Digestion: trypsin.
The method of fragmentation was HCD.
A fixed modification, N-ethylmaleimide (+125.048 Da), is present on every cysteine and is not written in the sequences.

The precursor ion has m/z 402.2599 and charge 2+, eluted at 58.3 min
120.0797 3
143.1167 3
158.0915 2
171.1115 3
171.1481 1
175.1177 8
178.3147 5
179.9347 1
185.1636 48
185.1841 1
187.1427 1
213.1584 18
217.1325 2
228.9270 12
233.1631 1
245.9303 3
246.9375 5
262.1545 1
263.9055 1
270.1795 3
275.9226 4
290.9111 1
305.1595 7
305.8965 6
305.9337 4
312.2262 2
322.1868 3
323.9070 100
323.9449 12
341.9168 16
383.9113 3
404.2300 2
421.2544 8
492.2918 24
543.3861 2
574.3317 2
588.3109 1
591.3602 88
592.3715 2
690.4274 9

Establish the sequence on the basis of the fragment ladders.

The precursor at m/z 402.2599, charge 2+, has a neutral mass of 802.505 Da.

Stepping through the y ions from the C-terminus, beginning from water plus a proton (19.018):
y1 175.1177: +156.0999 = R
y2 322.1868: +147.0691 = F
y3 421.2544: +99.0676 = V
y4 492.2918: +71.0374 = A
y5 591.3602: +99.0684 = V
y6 690.4274: +99.0672 = V
The gap from the last y ion to the whole peptide (MH+) is 113.09, which corresponds to L/I

Start at 1.007 (a proton) and follow the b series from the N-terminus:
b2 213.1584: +212.1511 = maybe L/I + V; order not shown
b3 312.2262: +99.0678 = V

The matching peptide is LVVAVFR; 802.507 Da is its calculated mass. The mass differences alone cannot distinguish L from I.

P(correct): 0.99
Assigned peaks: 591.36 y5, 185.16 a2, 492.29 y4, 213.16 b2, 690.43 y6, 175.12 y1, 421.25 y3, 305.16 y2-NH3, 322.19 y2, 270.18 int VVA, 120.08 imm F, 171.11 int VA, 143.12 int VA-CO, 574.33 y5-NH3, 158.09 y1-NH3, 404.23 y3-NH3, 312.23 b3